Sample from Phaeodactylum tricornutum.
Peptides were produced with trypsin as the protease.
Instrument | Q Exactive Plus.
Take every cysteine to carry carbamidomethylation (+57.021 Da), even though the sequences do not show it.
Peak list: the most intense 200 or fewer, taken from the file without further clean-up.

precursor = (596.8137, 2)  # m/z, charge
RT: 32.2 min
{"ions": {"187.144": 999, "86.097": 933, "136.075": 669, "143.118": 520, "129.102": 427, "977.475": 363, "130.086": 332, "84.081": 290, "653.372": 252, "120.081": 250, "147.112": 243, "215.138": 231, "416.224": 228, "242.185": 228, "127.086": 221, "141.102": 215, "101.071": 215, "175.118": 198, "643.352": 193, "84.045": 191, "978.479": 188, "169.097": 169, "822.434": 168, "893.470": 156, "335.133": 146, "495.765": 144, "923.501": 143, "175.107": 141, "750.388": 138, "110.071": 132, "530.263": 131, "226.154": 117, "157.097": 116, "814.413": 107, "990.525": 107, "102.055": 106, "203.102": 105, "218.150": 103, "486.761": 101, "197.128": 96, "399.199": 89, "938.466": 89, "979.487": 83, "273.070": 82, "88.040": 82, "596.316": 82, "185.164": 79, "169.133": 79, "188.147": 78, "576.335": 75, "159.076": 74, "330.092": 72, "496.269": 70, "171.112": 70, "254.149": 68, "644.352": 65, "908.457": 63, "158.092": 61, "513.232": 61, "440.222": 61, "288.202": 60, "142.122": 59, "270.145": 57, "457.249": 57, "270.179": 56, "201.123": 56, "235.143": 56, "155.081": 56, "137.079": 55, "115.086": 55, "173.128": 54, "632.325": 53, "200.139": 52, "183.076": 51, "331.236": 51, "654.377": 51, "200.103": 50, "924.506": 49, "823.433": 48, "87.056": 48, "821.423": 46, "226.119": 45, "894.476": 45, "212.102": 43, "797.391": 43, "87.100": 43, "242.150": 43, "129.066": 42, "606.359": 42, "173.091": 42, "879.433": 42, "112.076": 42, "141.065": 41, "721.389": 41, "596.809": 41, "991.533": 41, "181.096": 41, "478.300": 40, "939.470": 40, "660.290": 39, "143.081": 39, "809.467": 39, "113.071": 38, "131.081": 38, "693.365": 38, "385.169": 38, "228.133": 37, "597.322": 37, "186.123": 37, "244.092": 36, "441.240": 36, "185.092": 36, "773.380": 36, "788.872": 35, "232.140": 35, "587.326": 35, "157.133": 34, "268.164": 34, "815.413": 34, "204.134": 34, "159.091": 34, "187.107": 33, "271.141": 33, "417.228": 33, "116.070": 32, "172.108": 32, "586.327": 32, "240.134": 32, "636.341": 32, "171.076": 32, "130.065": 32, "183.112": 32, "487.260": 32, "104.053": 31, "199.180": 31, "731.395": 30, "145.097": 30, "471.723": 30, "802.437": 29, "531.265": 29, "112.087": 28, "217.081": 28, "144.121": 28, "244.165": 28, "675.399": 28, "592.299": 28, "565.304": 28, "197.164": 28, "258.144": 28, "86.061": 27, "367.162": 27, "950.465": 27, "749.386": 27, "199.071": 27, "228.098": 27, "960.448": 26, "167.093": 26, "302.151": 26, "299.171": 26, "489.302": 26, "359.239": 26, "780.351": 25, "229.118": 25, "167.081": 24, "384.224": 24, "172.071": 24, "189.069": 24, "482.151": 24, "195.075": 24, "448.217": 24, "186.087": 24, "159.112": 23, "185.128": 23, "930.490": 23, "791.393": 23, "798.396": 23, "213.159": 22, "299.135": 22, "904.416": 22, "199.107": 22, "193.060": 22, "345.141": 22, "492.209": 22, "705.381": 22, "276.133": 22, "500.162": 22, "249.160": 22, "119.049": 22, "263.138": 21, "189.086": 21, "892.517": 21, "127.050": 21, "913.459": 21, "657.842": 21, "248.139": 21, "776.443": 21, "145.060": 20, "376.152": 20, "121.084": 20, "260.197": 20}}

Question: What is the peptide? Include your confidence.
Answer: TTPATDQFLAK (firm, 99%)

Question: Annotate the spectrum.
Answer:
m/z 84.05: immonium Q-NH3
m/z 84.08: immonium K-NH3
m/z 86.10: immonium L/I
m/z 87.10: immonium L/I 13C
m/z 88.04: immonium D
m/z 101.07: immonium Q
m/z 120.08: immonium F
m/z 121.08: immonium F 13C
m/z 129.10: y1-H2O
m/z 130.09: y1-NH3
m/z 147.11: y1
m/z 175.11: a2
m/z 185.09: b2-H2O
m/z 200.14: y2-H2O
m/z 201.12: y2-NH3
m/z 203.10: b2
m/z 218.15: y2
m/z 270.15: internal TPA
m/z 331.24: y3
m/z 345.14: internal TDQ
m/z 385.17: internal PATD
m/z 478.30: y4
m/z 486.76: y9-H2O++
m/z 487.26: y9-H2O++ 13C
m/z 492.21: internal TDQF
m/z 495.77: y9++
m/z 496.27: y9++ 13C
m/z 513.23: internal PATDQ
m/z 596.81: precursor++
m/z 606.36: y5
m/z 721.39: y6
m/z 822.43: y7
m/z 823.43: y7 13C
m/z 893.47: y8
m/z 894.48: y8 13C
m/z 990.53: y9
m/z 991.53: y9 13C

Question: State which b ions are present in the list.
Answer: b2.